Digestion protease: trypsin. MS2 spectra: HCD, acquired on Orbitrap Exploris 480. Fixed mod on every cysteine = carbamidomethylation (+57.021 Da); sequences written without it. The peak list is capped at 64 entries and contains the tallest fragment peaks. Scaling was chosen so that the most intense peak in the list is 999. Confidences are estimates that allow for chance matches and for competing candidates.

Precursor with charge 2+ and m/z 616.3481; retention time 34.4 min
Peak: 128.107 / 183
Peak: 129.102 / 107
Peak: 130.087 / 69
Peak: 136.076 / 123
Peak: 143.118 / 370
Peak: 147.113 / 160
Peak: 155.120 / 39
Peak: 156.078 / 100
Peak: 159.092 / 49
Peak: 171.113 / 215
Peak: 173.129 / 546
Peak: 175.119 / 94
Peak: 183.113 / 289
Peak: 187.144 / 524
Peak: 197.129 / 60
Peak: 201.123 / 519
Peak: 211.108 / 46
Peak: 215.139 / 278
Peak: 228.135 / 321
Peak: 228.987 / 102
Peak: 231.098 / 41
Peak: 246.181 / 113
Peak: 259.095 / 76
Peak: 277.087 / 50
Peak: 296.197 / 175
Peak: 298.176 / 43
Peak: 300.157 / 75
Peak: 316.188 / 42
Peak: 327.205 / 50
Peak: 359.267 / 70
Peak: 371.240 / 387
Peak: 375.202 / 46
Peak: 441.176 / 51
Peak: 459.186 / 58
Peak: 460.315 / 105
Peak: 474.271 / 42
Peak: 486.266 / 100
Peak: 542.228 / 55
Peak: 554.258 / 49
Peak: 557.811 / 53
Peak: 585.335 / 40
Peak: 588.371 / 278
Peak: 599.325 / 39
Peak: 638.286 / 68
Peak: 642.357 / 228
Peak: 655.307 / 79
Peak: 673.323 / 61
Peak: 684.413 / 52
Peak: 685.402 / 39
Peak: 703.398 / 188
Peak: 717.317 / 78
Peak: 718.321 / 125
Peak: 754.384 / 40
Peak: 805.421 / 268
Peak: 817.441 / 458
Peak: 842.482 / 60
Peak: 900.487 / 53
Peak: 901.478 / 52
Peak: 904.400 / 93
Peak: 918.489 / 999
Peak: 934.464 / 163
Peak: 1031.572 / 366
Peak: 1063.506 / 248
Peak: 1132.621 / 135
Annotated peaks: 918.489 y(9), 173.129 a(2), 187.144 internal-TI-CO, 201.123 b(2), 817.441 y(8), 1031.572 y(10), 183.113 b(2)-H2O, 215.139 internal-TI, 588.371 y(6), 703.398 y(7), 296.197 b(3)-H2O, 147.113 y(1), 1132.621 y(11), 246.181 y(2), 129.102 y(1)-H2O, 460.315 y(4), 359.267 y(3), 130.087 y(1)-NH3, 197.129 internal-TI-H2O, 557.811 y(11)-H2O^2, 298.176 internal-TIT-H2O, 316.188 internal-TIT
Match: VTITNDGATIVK
Probability: 99%
Monoisotopic mass: 1230.6820 Da
Mass error: -0.3 ppm
Intensity explained: 55%
Bond coverage: 10 of 11
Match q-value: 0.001
Observed mass: 1230.682 Da
Termini: one end was not made by the enzyme